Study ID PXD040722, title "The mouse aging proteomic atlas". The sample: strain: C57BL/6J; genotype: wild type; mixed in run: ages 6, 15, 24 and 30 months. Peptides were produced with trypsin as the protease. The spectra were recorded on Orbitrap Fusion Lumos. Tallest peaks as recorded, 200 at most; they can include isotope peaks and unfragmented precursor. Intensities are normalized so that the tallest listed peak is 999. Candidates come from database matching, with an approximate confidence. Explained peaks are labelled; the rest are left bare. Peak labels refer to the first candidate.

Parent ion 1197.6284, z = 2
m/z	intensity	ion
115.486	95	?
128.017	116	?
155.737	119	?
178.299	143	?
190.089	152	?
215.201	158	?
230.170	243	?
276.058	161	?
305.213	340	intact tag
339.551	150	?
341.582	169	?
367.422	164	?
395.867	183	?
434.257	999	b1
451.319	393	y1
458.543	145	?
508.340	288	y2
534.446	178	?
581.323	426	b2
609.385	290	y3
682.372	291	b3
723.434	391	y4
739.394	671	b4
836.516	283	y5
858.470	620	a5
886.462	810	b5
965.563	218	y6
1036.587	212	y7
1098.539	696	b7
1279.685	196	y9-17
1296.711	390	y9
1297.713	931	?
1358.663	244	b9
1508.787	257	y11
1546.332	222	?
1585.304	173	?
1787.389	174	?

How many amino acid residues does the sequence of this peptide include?
Length: 16 residues.

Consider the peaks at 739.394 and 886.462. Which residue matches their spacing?
Here the gap is 147.068, a match for phenylalanine (F) with its residue mass of 147.068.

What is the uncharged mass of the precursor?
2393.242 Da, the result of (m/z minus 1.00728) times 2.

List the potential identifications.
(tmtpro)-EFTGFPDPYAELNTGK(tmtpro) (confidence 99%)